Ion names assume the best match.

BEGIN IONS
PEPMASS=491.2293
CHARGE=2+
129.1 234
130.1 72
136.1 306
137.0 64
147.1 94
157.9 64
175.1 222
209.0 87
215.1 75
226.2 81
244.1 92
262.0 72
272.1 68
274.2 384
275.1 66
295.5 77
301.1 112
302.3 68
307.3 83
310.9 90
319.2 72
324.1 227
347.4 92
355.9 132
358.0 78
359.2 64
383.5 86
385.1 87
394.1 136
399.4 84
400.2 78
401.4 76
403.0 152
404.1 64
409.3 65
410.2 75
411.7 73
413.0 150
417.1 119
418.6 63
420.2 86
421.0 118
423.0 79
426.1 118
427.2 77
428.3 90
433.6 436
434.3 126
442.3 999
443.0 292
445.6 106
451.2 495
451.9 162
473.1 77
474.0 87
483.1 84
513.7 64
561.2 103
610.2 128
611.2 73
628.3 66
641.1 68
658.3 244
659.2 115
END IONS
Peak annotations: 129.1: a1, 175.1: y1, 274.2: y2, 324.1: b2, 403.0: b3-H2O or y3, 421.0: b3, 442.3: parent-H3PO4^2, 561.2: y5, 610.2: b6-H3PO4, 658.3: y6, 659.2: y6 M+1
Possible sequences: {"RS[Phospho]PGTEVR": "fair, 75%", "RS[Phospho]PASIDR": "speculative, 20%"}
Another sequence also explains some of the peaks.
Precursor neutral mass: 980.444 Da

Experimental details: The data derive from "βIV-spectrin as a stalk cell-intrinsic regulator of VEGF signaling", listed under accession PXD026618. Species of origin: Mus musculus. Sample conditions: material: endothelial cells; extract: phosphopeptide enrichment, TiO2. Instrument for these spectra: Orbitrap Fusion Lumos. Fragment m/z values are accurate only to about 0.5.